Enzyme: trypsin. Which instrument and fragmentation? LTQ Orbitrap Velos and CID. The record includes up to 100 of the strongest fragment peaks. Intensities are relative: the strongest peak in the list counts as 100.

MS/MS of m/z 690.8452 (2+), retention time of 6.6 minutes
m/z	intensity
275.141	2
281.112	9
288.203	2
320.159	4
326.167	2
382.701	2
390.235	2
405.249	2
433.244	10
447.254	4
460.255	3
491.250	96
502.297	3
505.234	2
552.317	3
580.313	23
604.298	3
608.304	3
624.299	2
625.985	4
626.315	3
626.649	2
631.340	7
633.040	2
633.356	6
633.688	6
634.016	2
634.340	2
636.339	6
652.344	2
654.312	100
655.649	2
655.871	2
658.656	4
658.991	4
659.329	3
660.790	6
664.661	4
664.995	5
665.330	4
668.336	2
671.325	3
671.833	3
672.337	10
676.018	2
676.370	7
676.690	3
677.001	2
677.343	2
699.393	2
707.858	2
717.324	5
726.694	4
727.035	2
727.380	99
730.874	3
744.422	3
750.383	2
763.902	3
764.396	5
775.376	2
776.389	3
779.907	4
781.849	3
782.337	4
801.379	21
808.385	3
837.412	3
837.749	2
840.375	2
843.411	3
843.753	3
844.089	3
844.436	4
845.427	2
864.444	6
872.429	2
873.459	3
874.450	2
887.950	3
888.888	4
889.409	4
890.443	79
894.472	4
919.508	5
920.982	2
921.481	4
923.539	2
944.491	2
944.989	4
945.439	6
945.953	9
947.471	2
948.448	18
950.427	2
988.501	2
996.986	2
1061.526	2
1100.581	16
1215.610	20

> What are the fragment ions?
281.112,y2 +DF
491.250,y4 +PL
654.312,y5 +Y
801.379,y6 +F
948.448,y7 +F
1061.526,y8 +L
320.159,b3 +YGV
433.244,b4 +L
580.313,b5 +F
727.380,b6 +F
890.443,b7 +Y
1100.581,b9 +PL
1215.610,b10 +D
872.429,b7-18
405.249,a4
552.317,a5

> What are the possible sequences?
YGVLFFYPLDF 0.99

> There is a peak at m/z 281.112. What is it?
Peak at m/z 281.112, assigned y2: the last 2 residues (DF), charge 1+.

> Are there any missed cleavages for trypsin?
Zero missed sites.

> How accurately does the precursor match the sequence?
Taking 690.8474 as the calculated m/z, the error equals -3.1 ppm.